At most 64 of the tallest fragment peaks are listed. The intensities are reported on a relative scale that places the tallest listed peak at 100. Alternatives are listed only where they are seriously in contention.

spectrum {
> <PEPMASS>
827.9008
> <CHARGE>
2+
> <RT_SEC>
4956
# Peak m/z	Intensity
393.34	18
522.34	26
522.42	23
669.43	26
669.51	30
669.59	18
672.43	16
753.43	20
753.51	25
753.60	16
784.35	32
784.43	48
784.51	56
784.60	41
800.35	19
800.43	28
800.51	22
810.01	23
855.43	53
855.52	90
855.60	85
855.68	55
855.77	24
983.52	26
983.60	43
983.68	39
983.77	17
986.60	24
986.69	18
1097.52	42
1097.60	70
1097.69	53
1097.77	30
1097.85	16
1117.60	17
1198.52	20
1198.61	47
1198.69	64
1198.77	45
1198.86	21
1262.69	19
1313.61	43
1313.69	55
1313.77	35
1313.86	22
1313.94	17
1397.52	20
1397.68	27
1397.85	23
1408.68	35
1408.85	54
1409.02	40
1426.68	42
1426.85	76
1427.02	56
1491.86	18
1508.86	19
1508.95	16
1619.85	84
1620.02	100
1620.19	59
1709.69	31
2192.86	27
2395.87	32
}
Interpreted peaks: 393.34: y3 | 522.34: y4 | 669.51: y5 | 672.43: b6 | 784.51: y6 | 800.43: b7 | 855.52: y7 | 983.60: y8 | 986.60: b9 | 1097.60: y9 | 1198.69: y10 | 1262.69: b11 | 1313.69: y11 | 1426.85: y12 | 1491.86: b13-NH3 | 1508.86: b13
Peptide: LDLDTNQADFEFVK
Certainty: 0.99
Modifications: none
Calculated monoisotopic mass: 1653.7886 Da
Backbone bonds with an ion: 11 of 13
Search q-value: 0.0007
Measured neutral mass: 1653.787 Da
Stretches of unproven order: L1-D2, F12-V13

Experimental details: The study's record names Mycoplasmoides genitalium G37 and Mycoplasma mycoides subsp. capri str. GM12. The digest was prepared with trypsin. These spectra were measured on LTQ Orbitrap Velos Pro. Fragment masses are of low resolution, good to about 0.5 m/z.